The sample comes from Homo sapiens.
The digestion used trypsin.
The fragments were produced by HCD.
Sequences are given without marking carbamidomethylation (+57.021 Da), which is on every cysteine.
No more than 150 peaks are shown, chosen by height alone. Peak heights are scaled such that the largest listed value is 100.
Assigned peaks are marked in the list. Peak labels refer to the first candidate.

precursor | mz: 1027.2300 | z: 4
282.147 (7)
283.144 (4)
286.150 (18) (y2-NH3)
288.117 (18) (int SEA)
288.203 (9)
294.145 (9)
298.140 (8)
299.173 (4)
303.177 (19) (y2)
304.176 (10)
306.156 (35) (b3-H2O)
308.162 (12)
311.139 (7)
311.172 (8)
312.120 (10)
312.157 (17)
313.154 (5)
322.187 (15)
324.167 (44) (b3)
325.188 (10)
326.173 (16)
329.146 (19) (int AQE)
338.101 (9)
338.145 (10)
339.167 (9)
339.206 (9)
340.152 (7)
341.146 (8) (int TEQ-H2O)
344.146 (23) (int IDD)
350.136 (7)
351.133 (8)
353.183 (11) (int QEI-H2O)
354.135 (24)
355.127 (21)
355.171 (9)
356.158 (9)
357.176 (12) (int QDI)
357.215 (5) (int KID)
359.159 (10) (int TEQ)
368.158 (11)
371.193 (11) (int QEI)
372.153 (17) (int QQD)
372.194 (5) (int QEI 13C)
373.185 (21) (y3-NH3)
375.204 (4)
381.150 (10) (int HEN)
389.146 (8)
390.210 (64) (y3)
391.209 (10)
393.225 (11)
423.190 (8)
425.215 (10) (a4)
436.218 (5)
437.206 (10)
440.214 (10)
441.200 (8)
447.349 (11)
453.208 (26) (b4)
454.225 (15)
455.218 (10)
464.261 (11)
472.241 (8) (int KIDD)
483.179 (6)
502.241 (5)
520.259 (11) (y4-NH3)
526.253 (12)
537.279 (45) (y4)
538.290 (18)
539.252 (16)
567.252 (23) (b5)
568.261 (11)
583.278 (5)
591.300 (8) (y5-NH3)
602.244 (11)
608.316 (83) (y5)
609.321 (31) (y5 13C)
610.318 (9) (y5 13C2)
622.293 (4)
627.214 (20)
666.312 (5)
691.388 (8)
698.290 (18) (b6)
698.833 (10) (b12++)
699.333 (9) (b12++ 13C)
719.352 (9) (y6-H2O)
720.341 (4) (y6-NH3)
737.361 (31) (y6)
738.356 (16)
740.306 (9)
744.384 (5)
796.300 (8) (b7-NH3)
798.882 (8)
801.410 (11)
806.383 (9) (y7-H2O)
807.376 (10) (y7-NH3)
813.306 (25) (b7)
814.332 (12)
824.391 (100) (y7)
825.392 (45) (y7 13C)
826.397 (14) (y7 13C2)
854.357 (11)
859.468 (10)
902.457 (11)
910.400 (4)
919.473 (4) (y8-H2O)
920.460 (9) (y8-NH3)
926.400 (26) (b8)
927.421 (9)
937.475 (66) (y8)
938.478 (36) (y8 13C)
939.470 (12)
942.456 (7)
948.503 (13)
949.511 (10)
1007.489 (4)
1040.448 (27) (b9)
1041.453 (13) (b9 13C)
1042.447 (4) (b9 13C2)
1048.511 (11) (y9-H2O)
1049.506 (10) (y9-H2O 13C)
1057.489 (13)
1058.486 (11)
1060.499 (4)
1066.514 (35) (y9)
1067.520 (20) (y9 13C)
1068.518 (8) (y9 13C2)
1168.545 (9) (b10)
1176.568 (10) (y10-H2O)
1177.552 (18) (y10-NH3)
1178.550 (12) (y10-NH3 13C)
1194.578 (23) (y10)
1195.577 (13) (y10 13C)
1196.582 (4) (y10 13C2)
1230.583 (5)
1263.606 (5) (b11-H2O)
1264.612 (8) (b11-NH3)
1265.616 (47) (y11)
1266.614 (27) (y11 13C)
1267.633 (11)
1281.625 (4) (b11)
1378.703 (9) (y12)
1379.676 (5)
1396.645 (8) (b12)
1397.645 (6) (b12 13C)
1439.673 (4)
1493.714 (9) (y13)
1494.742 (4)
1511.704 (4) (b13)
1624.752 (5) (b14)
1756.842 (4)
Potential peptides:
1) SVHENMDLNKIDDLMQ(deam)EITEQQDIAQEISEAFSQR	0.30
2) SVHENMDLNKIDDLMQEITEQ(deam)QDIAQEISEAFSQR	0.25
3) SVHENMDLNKIDDLMQEITEQQ(deam)DIAQEISEAFSQR	0.25
4) SVHENMDLNKIDDLMQEITEQQDIAQEISEAFSQR with an M+1 precursor	0.15
Source protein: Charged multivesicular body protein 4c (CHMP4C, Q96CF2); Location: 118-152